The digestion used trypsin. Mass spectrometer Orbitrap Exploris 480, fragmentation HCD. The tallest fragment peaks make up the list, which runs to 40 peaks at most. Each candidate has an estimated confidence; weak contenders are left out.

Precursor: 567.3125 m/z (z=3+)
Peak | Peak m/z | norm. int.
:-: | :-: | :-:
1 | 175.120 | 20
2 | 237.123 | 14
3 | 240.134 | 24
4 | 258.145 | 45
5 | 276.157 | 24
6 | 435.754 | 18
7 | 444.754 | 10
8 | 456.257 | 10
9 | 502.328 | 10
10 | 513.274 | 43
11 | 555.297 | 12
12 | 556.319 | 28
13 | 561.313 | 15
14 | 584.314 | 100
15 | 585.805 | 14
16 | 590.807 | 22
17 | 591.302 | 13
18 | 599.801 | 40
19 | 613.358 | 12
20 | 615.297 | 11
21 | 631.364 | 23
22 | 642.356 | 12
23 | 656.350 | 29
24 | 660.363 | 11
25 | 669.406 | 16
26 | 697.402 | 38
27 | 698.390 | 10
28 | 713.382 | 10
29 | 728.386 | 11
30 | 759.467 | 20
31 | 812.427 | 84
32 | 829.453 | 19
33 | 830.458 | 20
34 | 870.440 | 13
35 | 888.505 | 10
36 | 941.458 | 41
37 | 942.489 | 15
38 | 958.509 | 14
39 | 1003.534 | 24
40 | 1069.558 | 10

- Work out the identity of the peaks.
  584.314: b6 | 812.427: b8 | 258.145: y2-H2O | 513.274: b5 | 941.458: b9 | 599.801: b11++ | 697.402: b7 | 656.350: b12++ | 556.319: a6 | 1003.534: y8 | 276.157: y2 | 631.364: y5 | 590.807: b11-H2O++ | 759.467: y6 | 435.754: y7-H2O++ | 669.406: a7 | 561.313: precursor-H2O+++ | 585.805: y10-NH3++ | 591.302: b11-NH3++ | 613.358: y5-H2O | 456.257: b4 | 444.754: y7++ | 888.505: y7 | 502.328: y4 | 1069.558: b10

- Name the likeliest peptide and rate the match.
  RDLAGALDEKELIEK, 99%

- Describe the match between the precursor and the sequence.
  Calculated m/z 567.3123 implies an error of +0.3 ppm.